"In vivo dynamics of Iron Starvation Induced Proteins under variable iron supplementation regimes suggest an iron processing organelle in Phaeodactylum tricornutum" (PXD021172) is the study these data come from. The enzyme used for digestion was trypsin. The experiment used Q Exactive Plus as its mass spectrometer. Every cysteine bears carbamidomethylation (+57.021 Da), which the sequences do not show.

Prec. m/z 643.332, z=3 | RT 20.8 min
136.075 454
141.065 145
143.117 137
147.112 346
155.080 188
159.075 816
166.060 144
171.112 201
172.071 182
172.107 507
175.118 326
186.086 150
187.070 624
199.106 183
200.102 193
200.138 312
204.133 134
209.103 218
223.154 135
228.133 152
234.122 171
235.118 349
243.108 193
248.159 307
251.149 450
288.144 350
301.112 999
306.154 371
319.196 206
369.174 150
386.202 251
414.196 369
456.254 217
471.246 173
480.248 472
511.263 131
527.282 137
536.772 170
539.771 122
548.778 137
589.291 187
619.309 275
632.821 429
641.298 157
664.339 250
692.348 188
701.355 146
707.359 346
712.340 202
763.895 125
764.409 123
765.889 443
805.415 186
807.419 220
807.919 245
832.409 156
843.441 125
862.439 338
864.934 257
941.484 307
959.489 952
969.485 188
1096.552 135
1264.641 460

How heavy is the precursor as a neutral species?
1926.974 Da = 3 × (m/z − 1.00728).

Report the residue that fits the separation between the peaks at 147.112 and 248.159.
The gap comes to 101.047. The residue that fits is threonine (T), residue mass 101.048.

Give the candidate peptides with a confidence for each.
#1 DANILHPAHPGSVYHATK (99%)

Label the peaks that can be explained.
301.11  b3
959.49  y9
159.08  a2
187.07  b2
480.25  y9++
1264.64  y12
136.08  Imm-Y
251.15  internal LH
632.82  y12++
306.15  internal HPA
414.20  b4
235.12  internal HP
147.11  y1
862.44  y8
200.14  internal NI-CO
248.16  y2
941.48  y9-H2O
386.20  a4
664.34  b6
209.10  internal AH
456.25  y4
319.20  y3
155.08  internal PG
692.35  y13-H2O++
969.49  b9
805.42  y7
471.25  y9-H2O++
641.30  internal PGSVYH
228.13  internal NI
186.09  internal AN
701.36  y13++
527.28  b5
548.78  y10++
223.15  internal LH-CO
1096.55  y10
539.77  y10-H2O++

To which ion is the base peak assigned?
m/z 301.112 = b3; the first 3 residues (DAN), charge 1+.

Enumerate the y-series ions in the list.
y1, y2, y3, y4, y7, y8, y9, y10, y12 and y13.

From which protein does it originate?
NAD-dependent epimerase/dehydratase domain-containing protein (PTTT1_LOCUS6303, A0A8J9S0J9), residues 118 to 135.

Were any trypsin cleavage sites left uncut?
No missed cleavages.